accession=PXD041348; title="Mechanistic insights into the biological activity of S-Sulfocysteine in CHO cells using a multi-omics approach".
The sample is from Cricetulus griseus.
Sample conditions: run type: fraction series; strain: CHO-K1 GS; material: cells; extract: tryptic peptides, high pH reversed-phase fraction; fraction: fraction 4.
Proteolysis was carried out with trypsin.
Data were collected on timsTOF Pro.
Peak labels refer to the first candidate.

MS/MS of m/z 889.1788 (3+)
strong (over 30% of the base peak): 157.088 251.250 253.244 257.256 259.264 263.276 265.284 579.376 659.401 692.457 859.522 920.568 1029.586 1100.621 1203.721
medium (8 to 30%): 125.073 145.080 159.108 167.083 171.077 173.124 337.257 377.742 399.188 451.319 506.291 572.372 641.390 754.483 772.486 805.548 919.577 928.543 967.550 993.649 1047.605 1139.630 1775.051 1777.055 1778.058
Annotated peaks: y1 at 451.319, y2 at 579.376, y3 at 692.457, y4 at 805.548, y5 at 920.568, y8 at 1203.721, b3 at 572.372, b4 at 659.401, b5 at 772.486, b6 at 859.522, b8 at 1047.605, b4-H2O at 641.390, b5-H2O at 754.483, b7-H2O at 928.543, b8-H2O at 1029.586, b9-H2O at 1100.621, internal PSVD at 399.188
Proposed peptide: [TMTpro]-APVSLSSTAGSSLPSVDLLQK[TMTpro] - confident, 99%
Mods: a TMTpro tag on the N-terminus and a TMTpro tag on K21 | Calculated monoisotopic mass: 2664.5195 Da | Mass error: -1.8 ppm | Precursor neutral mass: 2664.515 Da | Stretches of unproven order: A1-V3, S7-T8, A9-L13, P14-V16